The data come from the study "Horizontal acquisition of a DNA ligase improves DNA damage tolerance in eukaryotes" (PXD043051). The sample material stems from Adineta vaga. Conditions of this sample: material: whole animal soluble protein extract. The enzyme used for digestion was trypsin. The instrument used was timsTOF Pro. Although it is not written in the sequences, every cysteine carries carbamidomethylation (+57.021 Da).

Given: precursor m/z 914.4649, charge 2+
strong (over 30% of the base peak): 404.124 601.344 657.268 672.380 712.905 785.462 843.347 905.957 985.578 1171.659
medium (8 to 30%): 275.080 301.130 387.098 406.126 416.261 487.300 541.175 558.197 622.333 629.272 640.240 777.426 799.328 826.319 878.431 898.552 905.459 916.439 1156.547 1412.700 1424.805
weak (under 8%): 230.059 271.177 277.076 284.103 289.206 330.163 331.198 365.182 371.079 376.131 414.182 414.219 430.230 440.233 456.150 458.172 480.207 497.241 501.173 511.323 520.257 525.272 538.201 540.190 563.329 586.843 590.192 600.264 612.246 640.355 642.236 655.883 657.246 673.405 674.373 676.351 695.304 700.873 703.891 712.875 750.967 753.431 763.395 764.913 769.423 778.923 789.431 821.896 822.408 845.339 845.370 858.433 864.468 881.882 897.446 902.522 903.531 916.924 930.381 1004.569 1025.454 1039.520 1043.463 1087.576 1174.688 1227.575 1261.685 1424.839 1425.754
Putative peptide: CNEPGVWSLLANAQIR, 0.50; alternatively CNEPGVWSILANAQIR, 0.50
Mass alone cannot separate the I and L versions.
Observed mass: 1826.915 Da
What each peak is, taking the likeliest candidate:
- 416.261: y(3)
- 487.300: y(4)
- 601.344: y(5)
- 672.380: y(6)
- 785.462: y(7)
- 898.552: y(8)
- 985.578: y(9)
- 1171.659: y(10)
- 1424.805: y(13)
- 712.905: y(13)(2+)
- 777.426: y(14)(2+)
- 275.080: b(2)
- 404.124: b(3)
- 501.173: b(4)
- 558.197: b(5)
- 657.268: b(6)
- 843.347: b(7)
- 930.381: b(8)
- 1043.463: b(9)
- 1156.547: b(10)
- 1227.575: b(11)
- 271.177: y(2)-NH3
- 703.891: y(13)-H2O(2+)
- 387.098: b(3)-NH3
- 540.190: b(5)-H2O
- 541.175: b(5)-NH3
- 640.240: b(6)-NH3
- 826.319: b(7)-NH3
- 1025.454: b(9)-H2O
- 376.131: a(3)
- 629.272: a(6)
- 905.459: p-H2O(2+)
- 905.957: p-NH3(2+)
- 440.233: PGVW internal
Another precursor seems to contribute: LAMSYEQTLLDIATEK [z=2] - y(6) 676.351, b(6) 695.304, y(7) 789.431, y(8) 902.522